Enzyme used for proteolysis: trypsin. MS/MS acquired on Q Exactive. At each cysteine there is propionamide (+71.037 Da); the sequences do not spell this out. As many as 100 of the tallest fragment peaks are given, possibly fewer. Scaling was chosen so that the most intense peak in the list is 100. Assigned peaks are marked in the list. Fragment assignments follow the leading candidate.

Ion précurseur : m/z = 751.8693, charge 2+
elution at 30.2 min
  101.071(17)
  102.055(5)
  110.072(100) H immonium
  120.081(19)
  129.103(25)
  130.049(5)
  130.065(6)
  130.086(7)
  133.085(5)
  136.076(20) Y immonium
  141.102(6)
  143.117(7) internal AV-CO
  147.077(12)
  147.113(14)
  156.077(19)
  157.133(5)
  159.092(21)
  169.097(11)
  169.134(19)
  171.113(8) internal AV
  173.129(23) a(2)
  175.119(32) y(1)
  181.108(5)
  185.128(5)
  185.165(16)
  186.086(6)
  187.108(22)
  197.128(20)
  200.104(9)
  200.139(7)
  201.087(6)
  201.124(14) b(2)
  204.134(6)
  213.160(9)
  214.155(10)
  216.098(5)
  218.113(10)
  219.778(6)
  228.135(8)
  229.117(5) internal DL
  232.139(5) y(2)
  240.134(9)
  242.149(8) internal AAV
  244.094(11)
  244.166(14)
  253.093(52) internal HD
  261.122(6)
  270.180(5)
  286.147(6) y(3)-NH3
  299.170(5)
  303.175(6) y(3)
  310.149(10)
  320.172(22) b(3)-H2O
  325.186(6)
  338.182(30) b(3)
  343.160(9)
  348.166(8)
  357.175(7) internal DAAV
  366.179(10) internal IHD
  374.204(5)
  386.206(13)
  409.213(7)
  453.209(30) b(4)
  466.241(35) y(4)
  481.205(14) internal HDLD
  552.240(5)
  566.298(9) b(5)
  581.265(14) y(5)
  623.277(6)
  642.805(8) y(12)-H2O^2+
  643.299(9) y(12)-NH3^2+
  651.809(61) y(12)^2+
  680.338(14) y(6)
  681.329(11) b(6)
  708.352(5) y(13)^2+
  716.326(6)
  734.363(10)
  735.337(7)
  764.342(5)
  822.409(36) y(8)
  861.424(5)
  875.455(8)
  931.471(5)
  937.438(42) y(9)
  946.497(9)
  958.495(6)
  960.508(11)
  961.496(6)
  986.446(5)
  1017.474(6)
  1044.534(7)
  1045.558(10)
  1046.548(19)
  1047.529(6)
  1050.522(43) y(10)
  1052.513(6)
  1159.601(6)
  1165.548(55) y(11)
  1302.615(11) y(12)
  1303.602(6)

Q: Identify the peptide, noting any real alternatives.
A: SIHDLDAAVDYAGR (prob. 99%)

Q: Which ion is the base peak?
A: The annotation at m/z 110.072 is H immonium, which stands for the immonium ion of histidine.

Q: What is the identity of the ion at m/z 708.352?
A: m/z 708.352 is assigned as y(13)^2+, that is, the last 13 residues (IHDLDAAVDYAGR), charge 2+.